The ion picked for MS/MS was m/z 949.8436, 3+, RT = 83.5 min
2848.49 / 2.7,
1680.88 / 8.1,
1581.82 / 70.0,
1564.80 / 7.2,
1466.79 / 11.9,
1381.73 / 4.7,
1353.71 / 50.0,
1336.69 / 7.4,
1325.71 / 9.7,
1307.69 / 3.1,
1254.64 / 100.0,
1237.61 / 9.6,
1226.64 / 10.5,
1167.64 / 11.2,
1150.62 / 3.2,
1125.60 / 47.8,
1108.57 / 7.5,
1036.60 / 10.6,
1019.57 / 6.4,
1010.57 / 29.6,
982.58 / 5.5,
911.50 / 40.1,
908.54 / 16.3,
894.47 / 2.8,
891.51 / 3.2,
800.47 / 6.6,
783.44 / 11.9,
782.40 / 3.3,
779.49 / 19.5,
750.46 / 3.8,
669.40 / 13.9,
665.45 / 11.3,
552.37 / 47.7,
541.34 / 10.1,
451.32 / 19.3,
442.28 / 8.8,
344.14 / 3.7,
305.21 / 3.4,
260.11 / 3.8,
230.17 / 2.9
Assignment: [+304.2071]-HVQNQVDEVIDVMQENITK[+304.2071] (confidence 99%)
Modifications: a TMTpro tag on the N-terminus and a TMTpro tag on K19
Chemical formula: C110[13C]14H205N29[15N]4O40S
Theoretical neutral mass: 2846.5093 Da
Mass error: -0.1 ppm
Bond coverage: 18 of 18
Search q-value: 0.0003
Protein: Vesicle-associated membrane protein 4 (Vamp4, A0ABK0M2V9)
Location: 55-73
Interpreted peaks: 451.32 y1+, 552.37 y2+, 665.45 y3+, 779.49 y4+, 908.54 y5+, 1036.60 y6+, 1167.64 y7+, 1381.73 y9+, 442.28 b1+, 541.34 b2+, 669.40 b3+, 783.44 b4+, 911.50 b5+, 1010.57 b6+, 1125.60 b7+, 1254.64 b8+, 1353.71 b9+, 1466.79 b10+, 1581.82 b11+, 1680.88 b12+, 891.51 y5-NH3+, 1019.57 y6-NH3+, 1150.62 y7-NH3+, 894.47 b5-NH3+, 1108.57 b7-NH3+, 1237.61 b8-NH3+, 1336.69 b9-NH3+, 1564.80 b11-NH3+, 782.40 b11-H2O++, 982.58 a6+, 1226.64 a8+, 1325.71 a9+, 260.11 internal MQ, 344.14 internal VDE, 305.21 whole tag

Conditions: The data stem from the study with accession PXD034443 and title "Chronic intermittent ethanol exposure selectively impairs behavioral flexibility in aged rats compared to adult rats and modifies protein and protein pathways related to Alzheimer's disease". Species sampled: Rattus norvegicus. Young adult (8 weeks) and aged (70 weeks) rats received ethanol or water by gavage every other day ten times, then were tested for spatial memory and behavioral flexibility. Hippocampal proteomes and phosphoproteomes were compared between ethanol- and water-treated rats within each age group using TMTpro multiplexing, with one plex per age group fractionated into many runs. Experimental condition: material: hippocampus; time: young adult (8 weeks old at start); tmt mix: ethanol gavage and water gavage rats; fraction: 19. The sample was digested using trypsin. The instrument used was Q Exactive HF.